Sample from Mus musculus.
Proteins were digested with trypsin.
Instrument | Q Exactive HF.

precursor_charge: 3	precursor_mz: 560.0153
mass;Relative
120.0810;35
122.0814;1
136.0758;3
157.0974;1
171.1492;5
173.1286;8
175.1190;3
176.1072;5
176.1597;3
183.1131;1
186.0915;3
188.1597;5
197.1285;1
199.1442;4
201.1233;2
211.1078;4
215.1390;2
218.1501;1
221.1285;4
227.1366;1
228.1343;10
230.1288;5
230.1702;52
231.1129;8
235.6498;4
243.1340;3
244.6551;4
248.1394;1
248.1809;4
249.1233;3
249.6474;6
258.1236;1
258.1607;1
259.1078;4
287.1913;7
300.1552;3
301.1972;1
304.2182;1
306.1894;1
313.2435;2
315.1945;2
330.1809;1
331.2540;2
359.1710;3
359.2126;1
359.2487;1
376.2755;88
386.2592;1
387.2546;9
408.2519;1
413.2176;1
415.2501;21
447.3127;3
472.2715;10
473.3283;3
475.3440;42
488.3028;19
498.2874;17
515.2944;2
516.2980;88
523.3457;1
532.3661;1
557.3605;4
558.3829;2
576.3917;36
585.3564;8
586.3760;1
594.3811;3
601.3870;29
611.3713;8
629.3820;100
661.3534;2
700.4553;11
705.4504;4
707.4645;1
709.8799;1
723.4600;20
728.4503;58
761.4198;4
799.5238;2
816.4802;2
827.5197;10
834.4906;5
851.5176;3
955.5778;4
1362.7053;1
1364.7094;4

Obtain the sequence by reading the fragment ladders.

With m/z 560.0153 and charge 3+, the precursor has a neutral mass of 1677.024 Da.

Starting from water plus a proton (19.018), the y series reads from the C-terminus:
y1 376.2755: +357.2577 = K(+229.16)
y2 475.3440: +99.0685 = V
y3 576.3917: +101.0477 = T
y4 723.4600: +147.0683 = F
y5 851.5176: +128.0576 = Q
End of the y ladder to MH+: 826.51 = a gap, not read here

b ladder (N-terminus first), start = proton (1.007):
b1 287.1913: +286.1840 = G with the terminal +229.16
b2 415.2501: +128.0588 = Q
b3 516.2980: +101.0479 = T
b4 629.3820: +113.0840 = L/I
b5 728.4503: +99.0683 = V
b6 827.5197: +99.0694 = V
b7 955.5778: +128.0581 = Q

The spectrum matches [TMT6plex]-GQTLVVQFTVK[TMT6plex], whose calculated mass is 1677.023 Da. The steps do not tell L from I, so the letters chosen there are not shown by the ladders.

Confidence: 99%
Matched peaks:
120.0810 → imm. F
171.1492 → internal VV-CO
173.1286 → internal TV-CO
183.1131 → internal TV-H2O
197.1285 → internal TL-H2O
199.1442 → internal VV
201.1233 → internal TV
215.1390 → internal TL
221.1285 → internal FT-CO
228.1343 → internal VQ
230.1702 → intact tag
231.1129 → internal FT-H2O
249.1233 → internal FT
287.1913 → b1
359.2487 → y1-NH3
376.2755 → y1
387.2546 → a2
415.2501 → b2
475.3440 → y2
488.3028 → a3
498.2874 → b3-H2O
516.2980 → b3
558.3829 → y3-H2O
576.3917 → y3
601.3870 → a4
611.3713 → b4-H2O
629.3820 → b4
700.4553 → a5
705.4504 → y4-H2O
723.4600 → y4
728.4503 → b5
799.5238 → a6
827.5197 → b6
834.4906 → y5-NH3
851.5176 → y5
955.5778 → b7